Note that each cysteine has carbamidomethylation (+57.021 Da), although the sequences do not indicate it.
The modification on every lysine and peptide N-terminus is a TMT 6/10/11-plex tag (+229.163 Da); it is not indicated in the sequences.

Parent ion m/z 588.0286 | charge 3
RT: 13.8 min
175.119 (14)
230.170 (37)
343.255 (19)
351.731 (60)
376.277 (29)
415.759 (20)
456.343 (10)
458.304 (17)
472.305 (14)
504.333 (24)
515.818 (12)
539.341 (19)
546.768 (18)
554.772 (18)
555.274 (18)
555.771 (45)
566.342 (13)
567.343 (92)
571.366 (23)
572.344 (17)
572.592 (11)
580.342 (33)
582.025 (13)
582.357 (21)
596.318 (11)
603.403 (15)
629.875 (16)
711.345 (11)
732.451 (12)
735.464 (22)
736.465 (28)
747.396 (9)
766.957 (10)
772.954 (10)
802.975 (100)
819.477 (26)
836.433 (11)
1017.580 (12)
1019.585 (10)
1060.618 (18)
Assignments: y1 +K 376.28; y2 +Q 504.33; y3 +V 603.40; y4 +E 732.45; y5 +S 819.48; y7 +QI 1060.62; b2^2+ +KD 351.73; b3^2+ +Q 415.76; b4^2+ +I 472.31; b5^2+ +S 515.82; b6^2+ +E 580.34; b7^2+ +V 629.88; p-H2O^3+ 582.03; p-NH3^3+ 582.36; intact tag 230.17
Leading candidate: KDQISEVQK
Est. probability: 0.99
Modifications: only the fixed ones | Elemental formula: C69[13C]12H139N16[15N]3O23 | Calculated mass: 1761.0605 Da | Cleavages seen: 7 of 8 | Precursor neutral mass: 1761.064 Da

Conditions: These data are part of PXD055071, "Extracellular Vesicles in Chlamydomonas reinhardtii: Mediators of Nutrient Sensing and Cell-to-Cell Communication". The sample material stems from Chlamydomonas reinhardtii. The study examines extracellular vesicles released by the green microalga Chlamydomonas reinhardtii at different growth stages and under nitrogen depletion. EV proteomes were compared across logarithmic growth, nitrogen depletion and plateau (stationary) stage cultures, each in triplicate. Sample details: material: extracellular vesicles from culture medium. Protease for the digest: trypsin. Measured on Orbitrap Fusion (HCD).